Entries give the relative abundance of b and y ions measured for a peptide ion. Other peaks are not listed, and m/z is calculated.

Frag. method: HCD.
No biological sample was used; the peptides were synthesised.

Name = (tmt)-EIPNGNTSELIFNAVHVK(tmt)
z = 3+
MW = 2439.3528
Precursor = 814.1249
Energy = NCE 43
#m/z  I(rel)  Ion
306.705  19  y(3)++
356.239  2  y(4)++
359.213  61  b(1)+
376.276  83  y(1)+
472.297  100  b(2)+
475.344  71  y(2)+
522.314  2  y(7)++
612.403  61  y(3)+
683.393  21  b(4)+
711.471  12  y(4)+
740.414  17  b(5)+
782.509  8  y(5)+
854.457  19  b(6)+
896.552  8  y(6)+
955.505  8  b(7)+
1042.537  5  b(8)+
1043.620  9  y(7)+
1156.704  2  y(8)+
1171.579  24  b(9)+
1284.663  11  b(10)+
1397.747  2  b(11)+

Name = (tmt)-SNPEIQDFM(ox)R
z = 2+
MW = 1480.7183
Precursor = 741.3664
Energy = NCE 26
#m/z  I(rel)  Ion
175.119  18  y(1)+
317.202  22  b(1)+
322.154  2  y(2)+
431.245  49  b(2)+
469.223  71  y(3)+
583.269  2  y(9)++
584.250  4  y(4)+
657.341  27  b(4)+
712.308  5  y(5)+
770.425  23  b(5)+
825.392  11  y(6)+
898.483  17  b(6)+
1013.510  100  b(7)+
1051.488  28  y(8)+
1160.578  13  b(8)+
1165.531  10  y(9)+
1307.614  8  b(9)+

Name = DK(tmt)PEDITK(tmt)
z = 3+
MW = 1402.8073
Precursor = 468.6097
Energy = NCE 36
#m/z  I(rel)  Ion
239.165  2  y(2)++
350.197  1  b(4)++
376.276  61  y(1)+
407.711  2  b(5)++
466.269  5  y(6)++
473.292  100  b(2)+
477.323  94  y(2)+
590.407  20  y(3)+
699.387  11  b(4)+
705.434  34  y(4)+
814.414  23  b(5)+
834.477  15  y(5)+

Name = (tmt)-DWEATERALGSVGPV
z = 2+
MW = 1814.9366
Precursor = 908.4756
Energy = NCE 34
#m/z  I(rel)  Ion
215.139  80  y(2)+
272.160  42  y(3)+
345.197  100  b(1)+
371.229  3  y(4)+
515.282  2  y(6)+
531.276  17  b(2)+
559.277  15  b(7)++
594.796  6  b(8)++
628.366  2  y(7)+
651.338  7  b(9)++
660.319  37  b(3)+
679.849  9  b(10)++
723.365  36  b(11)++
731.356  18  b(4)+
772.899  22  b(12)++
801.410  30  b(13)++
832.404  13  b(5)+
849.936  10  b(14)++
855.505  17  y(9)+
961.446  11  b(6)+
984.547  5  y(10)+
1085.595  8  y(11)+
1117.548  2  b(7)+
1156.632  21  y(12)+
1188.585  1  b(8)+
1285.675  13  y(13)+
1301.669  2  b(9)+
1358.690  3  b(10)+
1445.722  4  b(11)+
1471.754  29  y(14)+
1544.791  4  b(12)+
1601.812  5  b(13)+

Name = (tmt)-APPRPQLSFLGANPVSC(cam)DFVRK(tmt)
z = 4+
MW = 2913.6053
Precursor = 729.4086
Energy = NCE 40
#m/z  I(rel)  Ion
266.692  3  y(2)++
301.207  55  b(1)+
316.226  2  y(3)++
326.211  10  b(4)++
374.737  3  b(5)++
376.276  46  y(1)+
389.760  58  y(4)++
398.260  9  b(2)+
438.766  6  b(6)++
446.246  1  y(9)+++
447.274  5  y(5)++
495.313  4  b(3)+
527.289  4  y(6)++
532.377  3  y(2)+
538.824  8  b(8)++
570.805  10  y(7)++
612.359  24  b(9)++
620.339  5  y(8)++
651.414  2  b(4)+
668.866  48  y(9)++
697.411  56  b(11)++
725.887  15  y(10)++
732.930  50  b(12)++
755.407  2  y(18)+++
778.514  12  y(4)+
789.951  100  b(13)++
838.478  4  b(14)++
846.459  12  y(13)++
872.142  25  y(21)+++
876.525  8  b(6)+
888.012  5  b(15)++
893.541  4  y(5)+
963.509  10  y(15)++
1020.051  4  y(16)++
1053.571  6  y(6)+
1069.057  6  b(18)++
1076.641  3  b(8)+
1132.607  8  y(18)++
1140.603  28  y(7)+
1142.591  2  b(19)++
1192.125  2  b(20)++
1223.710  4  b(9)+
1239.672  6  y(8)+
1336.724  18  y(9)+
1393.815  3  b(11)+
1450.767  3  y(10)+
1464.852  3  b(12)+
1578.895  8  b(13)+

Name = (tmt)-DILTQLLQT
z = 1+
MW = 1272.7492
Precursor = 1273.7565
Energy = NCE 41
#m/z  I(rel)  Ion
345.197  100  b(1)+
458.281  57  b(2)+
571.365  43  b(3)+
672.413  23  b(4)+
800.472  20  b(5)+
913.556  3  b(6)+

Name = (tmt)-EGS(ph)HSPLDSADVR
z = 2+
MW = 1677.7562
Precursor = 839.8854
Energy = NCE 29
#m/z  I(rel)  Ion
175.119  23  y(1)+
274.187  100  y(2)+
359.213  27  b(1)+
389.214  1  y(3)+
416.234  3  b(2)+
460.251  1  y(4)+
547.283  31  y(5)+
662.310  3  y(6)+
703.295  1  b(11)++
807.324  2  b(5)+
872.447  13  y(8)+
959.479  5  y(9)+
1096.538  9  y(10)+
1132.487  6  b(8)+
1405.583  6  b(11)+

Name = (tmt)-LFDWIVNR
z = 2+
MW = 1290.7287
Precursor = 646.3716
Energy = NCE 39
#m/z  I(rel)  Ion
175.119  47  y(1)+
289.162  8  y(2)+
343.254  33  b(1)+
388.230  9  y(3)+
490.323  11  b(2)+
501.314  7  y(4)+
605.350  100  b(3)+
687.394  95  y(5)+
791.429  53  b(4)+
802.421  9  y(6)+
904.513  29  b(5)+
949.489  21  y(7)+
1003.581  9  b(6)+